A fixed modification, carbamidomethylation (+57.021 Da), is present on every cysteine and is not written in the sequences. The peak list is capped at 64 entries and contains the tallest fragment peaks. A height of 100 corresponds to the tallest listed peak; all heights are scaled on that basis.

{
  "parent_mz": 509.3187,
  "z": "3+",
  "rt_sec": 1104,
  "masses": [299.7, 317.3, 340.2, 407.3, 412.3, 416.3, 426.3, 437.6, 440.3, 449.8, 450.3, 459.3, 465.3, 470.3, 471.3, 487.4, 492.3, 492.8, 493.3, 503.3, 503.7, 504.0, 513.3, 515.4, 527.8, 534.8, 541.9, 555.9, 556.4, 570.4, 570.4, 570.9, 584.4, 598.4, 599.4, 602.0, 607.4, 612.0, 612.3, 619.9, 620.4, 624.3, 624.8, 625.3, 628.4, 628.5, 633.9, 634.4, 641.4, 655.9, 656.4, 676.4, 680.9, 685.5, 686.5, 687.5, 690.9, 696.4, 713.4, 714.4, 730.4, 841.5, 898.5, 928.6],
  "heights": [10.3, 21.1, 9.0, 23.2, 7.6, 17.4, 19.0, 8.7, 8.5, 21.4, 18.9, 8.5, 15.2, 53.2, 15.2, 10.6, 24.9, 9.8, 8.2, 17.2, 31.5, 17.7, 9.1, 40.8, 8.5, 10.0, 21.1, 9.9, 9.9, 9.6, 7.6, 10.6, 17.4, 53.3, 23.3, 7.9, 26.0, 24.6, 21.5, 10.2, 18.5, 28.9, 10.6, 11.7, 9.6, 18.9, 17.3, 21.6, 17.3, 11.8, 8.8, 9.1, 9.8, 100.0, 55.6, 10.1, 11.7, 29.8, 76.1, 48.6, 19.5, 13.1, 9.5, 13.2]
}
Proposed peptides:
1. VRTIQDKGIVVGIK, probability 99%
Calculated monoisotopic mass: 1524.9352 Da
Matched intensity: 53%
Bond coverage: 9 of 13
Organism: Homo sapiens
Observed mass: 1524.934 Da
Specificity: one end was not made by the enzyme
Order taken from the database: V1-I4, I13-K14
Peak annotations: 299.7 = b5^2, 317.3 = y3, 340.2 = b3-NH3, 407.3 = y8^2, 412.3 = b7-H2O^2, 416.3 = y4, 449.8 = b8^2, 470.3 = b4, 471.3 = b4 13C, 503.7 = prec-H2O^3, 515.4 = y5, 555.9 = b10^2, 570.4 = a5, 598.4 = b5, 599.4 = b5 13C, 628.5 = y6, 633.9 = b12^2, 685.5 = y7, 686.5 = y7 13C, 696.4 = b6-NH3, 713.4 = b6, 841.5 = b7, 898.5 = b8, 928.6 = y9

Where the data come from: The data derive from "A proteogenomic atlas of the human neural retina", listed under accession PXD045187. This one is from Homo sapiens. Sample conditions: material: neural retina; clinical group: healthy (no visual impairment). Proteolysis was carried out with chymotrypsin. Instrument | timsTOF Pro 2. The fragment scans are low resolution (about ±0.5 m/z).